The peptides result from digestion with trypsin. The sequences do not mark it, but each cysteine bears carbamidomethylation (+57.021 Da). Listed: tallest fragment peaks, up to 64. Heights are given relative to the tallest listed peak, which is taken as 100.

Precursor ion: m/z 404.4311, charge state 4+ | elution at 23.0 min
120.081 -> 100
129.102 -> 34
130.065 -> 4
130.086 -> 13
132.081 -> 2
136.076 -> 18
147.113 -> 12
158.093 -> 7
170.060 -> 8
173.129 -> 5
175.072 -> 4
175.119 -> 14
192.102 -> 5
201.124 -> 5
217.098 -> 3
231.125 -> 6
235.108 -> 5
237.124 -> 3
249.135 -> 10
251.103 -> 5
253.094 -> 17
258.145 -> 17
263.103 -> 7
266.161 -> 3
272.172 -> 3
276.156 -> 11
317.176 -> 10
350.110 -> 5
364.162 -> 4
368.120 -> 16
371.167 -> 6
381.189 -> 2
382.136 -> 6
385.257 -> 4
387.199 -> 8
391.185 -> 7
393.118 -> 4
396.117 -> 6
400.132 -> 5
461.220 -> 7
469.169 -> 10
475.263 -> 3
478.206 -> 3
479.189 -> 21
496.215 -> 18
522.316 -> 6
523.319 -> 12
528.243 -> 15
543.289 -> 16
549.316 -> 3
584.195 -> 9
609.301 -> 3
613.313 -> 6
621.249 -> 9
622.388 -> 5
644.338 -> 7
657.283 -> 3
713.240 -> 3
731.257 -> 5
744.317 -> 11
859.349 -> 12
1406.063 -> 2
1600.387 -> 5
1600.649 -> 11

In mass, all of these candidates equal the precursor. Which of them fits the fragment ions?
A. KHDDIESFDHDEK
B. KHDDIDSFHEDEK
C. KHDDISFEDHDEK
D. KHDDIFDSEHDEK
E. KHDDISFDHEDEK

D
The number of matched b and y ions is 8 for A, 8 for B, 8 for C, 11 for D and 8 for E.

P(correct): 99%
Fragment annotation:
Imm-F: 120.081
y1-H2O: 129.102
y1-NH3: 130.086
y1: 147.113
internal-FD-CO: 235.108
b2-NH3: 249.135
internal-HD: 253.094
y2-H2O: 258.145
internal-FD: 263.103
b2: 266.161
y2: 276.156
b3-NH3: 364.162
internal-HDD: 368.120
b3: 381.189
internal-EHD: 382.136
y3: 391.185
internal-DSEH: 469.169
b4-H2O: 478.206
b4-NH3: 479.189
b4: 496.215
y4: 528.243
b5: 609.301
y5: 657.283
y6: 744.317
y7: 859.349